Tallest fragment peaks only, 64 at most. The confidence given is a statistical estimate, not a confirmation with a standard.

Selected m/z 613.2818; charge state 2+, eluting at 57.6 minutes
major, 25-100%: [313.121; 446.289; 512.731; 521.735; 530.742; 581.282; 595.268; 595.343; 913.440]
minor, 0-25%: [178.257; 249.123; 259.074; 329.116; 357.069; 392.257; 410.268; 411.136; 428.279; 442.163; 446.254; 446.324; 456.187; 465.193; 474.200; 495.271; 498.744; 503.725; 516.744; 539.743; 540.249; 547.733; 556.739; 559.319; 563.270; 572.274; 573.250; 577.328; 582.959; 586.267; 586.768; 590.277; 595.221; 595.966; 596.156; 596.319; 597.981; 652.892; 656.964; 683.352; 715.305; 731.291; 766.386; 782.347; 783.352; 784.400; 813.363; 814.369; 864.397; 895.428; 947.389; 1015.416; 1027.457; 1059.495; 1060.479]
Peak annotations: y2-CH4SO 249.123 | y2 313.121 | y3 442.163 | b4 495.271 | b9-H2O²⁺ 521.735 | b9²⁺ 530.742 | y9-H2O²⁺ 547.733 | y9²⁺ 556.739 | p-CH4SO²⁺ 581.282 | b5 596.319 | b6 683.352 | y6 731.291 | b7-H2O 766.386 | b7 784.400 | b8-H2O 895.428 | b8 913.440 | y8 1015.416 | b9 1060.479
Call: LPFHTSTEM(+15.99)F
Confidence: 0.99
Molecular formula: C56H80N12O17S; Explained intensity: 46%

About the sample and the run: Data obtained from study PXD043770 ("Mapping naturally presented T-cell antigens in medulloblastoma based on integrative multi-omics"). The sample was sourced from Homo sapiens. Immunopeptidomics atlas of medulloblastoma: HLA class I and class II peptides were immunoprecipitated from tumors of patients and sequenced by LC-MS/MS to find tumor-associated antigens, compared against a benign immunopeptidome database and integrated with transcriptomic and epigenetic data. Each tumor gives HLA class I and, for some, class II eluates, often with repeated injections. Sample conditions: material: brain tumor tissue; clinical group: medulloblastoma; extract: HLA class I immunoprecipitation (W6/32). Peptides analyzed as is, no protease digest. Spectra were acquired by CID fragmentation; the instrument was Orbitrap Fusion Lumos.